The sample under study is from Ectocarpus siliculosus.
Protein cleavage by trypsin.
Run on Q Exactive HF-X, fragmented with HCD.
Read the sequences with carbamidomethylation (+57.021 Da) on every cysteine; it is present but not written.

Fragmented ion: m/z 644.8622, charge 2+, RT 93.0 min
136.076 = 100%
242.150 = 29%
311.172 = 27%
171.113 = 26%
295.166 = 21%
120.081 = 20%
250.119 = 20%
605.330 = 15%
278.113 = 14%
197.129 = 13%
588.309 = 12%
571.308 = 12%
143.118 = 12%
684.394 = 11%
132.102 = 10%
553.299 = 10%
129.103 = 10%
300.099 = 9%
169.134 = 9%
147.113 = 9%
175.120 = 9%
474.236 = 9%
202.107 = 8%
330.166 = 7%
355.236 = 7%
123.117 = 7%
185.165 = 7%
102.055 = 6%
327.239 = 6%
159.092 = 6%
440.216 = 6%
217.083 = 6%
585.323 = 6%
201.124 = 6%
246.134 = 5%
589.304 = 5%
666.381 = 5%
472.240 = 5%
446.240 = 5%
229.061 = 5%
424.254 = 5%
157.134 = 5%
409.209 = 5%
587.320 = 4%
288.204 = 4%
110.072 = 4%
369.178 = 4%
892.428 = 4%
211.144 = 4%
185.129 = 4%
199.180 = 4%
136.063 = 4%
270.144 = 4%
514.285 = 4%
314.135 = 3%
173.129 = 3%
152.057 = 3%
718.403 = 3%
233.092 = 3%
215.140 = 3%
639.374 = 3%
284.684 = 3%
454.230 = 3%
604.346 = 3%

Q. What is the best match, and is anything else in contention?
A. VAALSELPVNYI (confident, 99%)

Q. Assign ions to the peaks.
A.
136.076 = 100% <imm. Y>
242.150 = 29% <b3>
311.172 = 27% <PVN internal>
171.113 = 26% <b2>
295.166 = 21% <y2>
120.081 = 20% <unassigned>
250.119 = 20% <NY-CO internal>
605.330 = 15% <y5>
278.113 = 14% <NY internal>
197.129 = 13% <PV internal>
588.309 = 12% <y5-NH3>
571.308 = 12% <b6>
143.118 = 12% <a2>
684.394 = 11% <b7>
132.102 = 10% <y1>
553.299 = 10% <b6-H2O>
129.103 = 10% <unassigned>
300.099 = 9% <unassigned>
169.134 = 9% <PV-CO internal>
147.113 = 9% <unassigned>
175.120 = 9% <unassigned>
474.236 = 9% <PVNY internal>
202.107 = 8% <unassigned>
330.166 = 7% <LSE internal>
355.236 = 7% <b4>
123.117 = 7% <unassigned>
185.165 = 7% <unassigned>
102.055 = 6% <imm. E>
327.239 = 6% <a4>
159.092 = 6% <unassigned>
440.216 = 6% <unassigned>
217.083 = 6% <SE internal>
585.323 = 6% <unassigned>
201.124 = 6% <LS internal>
246.134 = 5% <unassigned>
589.304 = 5% <unassigned>
666.381 = 5% <b7-H2O>
472.240 = 5% <unassigned>
446.240 = 5% <unassigned>
229.061 = 5% <unassigned>
424.254 = 5% <b5-H2O>
157.134 = 5% <AL-CO internal>
409.209 = 5% <y3>
587.320 = 4% <unassigned>
288.204 = 4% <unassigned>
110.072 = 4% <unassigned>
369.178 = 4% <unassigned>
892.428 = 4% <unassigned>
211.144 = 4% <LP internal>
185.129 = 4% <AL internal>
199.180 = 4% <unassigned>
136.063 = 4% <unassigned>
270.144 = 4% <unassigned>
514.285 = 4% <unassigned>
314.135 = 3% <unassigned>
173.129 = 3% <LS-CO internal>
152.057 = 3% <unassigned>
718.403 = 3% <unassigned>
233.092 = 3% <unassigned>
215.140 = 3% <unassigned>
639.374 = 3% <unassigned>
284.684 = 3% <unassigned>
454.230 = 3% <unassigned>
604.346 = 3% <unassigned>

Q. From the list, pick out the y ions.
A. y1, y2, y3 and y5.

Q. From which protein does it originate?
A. transketolase (Esi_0002_0327, D7FQF5), residues 514 to 525.

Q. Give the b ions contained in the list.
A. b2, b3, b4, b6 and b7.